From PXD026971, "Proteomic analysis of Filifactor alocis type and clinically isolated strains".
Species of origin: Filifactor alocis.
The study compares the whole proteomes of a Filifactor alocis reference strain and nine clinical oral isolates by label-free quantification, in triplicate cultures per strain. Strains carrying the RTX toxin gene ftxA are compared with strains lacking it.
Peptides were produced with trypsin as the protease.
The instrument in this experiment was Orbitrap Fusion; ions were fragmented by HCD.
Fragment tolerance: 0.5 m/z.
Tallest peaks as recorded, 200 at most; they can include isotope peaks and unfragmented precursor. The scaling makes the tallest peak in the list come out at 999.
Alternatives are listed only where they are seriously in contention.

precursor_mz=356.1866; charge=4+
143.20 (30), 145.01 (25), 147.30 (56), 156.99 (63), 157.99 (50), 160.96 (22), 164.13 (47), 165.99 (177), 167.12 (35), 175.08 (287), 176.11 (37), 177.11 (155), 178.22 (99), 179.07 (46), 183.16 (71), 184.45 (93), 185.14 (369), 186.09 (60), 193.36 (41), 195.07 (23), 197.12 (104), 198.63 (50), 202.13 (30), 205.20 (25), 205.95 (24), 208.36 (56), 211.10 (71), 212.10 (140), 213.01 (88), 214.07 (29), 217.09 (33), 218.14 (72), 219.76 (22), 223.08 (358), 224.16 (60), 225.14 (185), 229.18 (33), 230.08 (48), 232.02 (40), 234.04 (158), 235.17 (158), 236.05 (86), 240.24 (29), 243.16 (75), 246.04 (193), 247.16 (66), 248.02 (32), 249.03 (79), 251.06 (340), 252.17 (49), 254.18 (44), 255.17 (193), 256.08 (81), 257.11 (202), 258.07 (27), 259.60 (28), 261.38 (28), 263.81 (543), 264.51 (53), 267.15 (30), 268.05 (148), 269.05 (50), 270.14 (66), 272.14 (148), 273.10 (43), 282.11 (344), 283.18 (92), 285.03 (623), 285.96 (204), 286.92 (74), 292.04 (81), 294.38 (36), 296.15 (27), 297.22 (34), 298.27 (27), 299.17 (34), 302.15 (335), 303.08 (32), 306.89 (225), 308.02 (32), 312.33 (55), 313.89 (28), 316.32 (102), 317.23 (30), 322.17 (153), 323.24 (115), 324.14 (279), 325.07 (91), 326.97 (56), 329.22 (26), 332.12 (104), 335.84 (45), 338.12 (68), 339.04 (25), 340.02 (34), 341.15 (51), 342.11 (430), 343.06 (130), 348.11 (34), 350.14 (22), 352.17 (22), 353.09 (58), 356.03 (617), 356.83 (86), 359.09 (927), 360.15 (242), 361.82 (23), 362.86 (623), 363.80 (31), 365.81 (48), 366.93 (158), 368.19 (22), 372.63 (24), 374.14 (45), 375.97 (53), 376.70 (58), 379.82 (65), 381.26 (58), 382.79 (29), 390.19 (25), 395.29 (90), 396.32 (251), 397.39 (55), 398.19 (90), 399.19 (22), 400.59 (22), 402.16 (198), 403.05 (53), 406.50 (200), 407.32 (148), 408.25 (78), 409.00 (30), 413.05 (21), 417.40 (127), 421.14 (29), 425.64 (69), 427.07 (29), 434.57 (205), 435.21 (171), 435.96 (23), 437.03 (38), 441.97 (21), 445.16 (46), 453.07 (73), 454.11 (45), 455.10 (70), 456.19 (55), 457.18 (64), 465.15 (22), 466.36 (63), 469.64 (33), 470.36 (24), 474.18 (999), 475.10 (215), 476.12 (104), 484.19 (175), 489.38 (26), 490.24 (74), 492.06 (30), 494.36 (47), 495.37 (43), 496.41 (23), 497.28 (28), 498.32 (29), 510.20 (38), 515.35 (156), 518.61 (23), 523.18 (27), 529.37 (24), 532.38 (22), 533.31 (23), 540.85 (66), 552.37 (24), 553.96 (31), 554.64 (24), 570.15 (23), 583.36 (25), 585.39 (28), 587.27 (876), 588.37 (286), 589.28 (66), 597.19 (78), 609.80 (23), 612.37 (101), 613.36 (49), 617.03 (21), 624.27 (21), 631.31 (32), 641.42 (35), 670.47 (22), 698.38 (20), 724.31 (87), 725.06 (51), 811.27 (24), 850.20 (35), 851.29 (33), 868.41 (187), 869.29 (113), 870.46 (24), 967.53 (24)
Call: GFHLVGSHIDSPR (confidence 0.99)
Modifications: none; Formula: C63H96N20O18; Theoretical neutral mass: 1420.7211 Da; Share of listed intensity explained: 31%; Protein match: M18 family aminopeptidase (HMPREF0389_00449, D6GS92); Residues: 91-103; Residues the ladder does not order: G1-H3, G6-S7
Fragment ions:
mz,ion
175.08,y1
272.14,y2
359.09,y3
474.18,y4
587.27,y5
724.31,y6
362.86,y6++
868.41,y8
435.21,y8++
484.19,y9++
342.11,b3
698.38,b7
324.14,b3-H2O
177.11,a2
406.50,y7++ or y11+++
360.15,y3 iso1
475.10,y4 iso1
588.37,y5 iso1
869.29,y8 iso1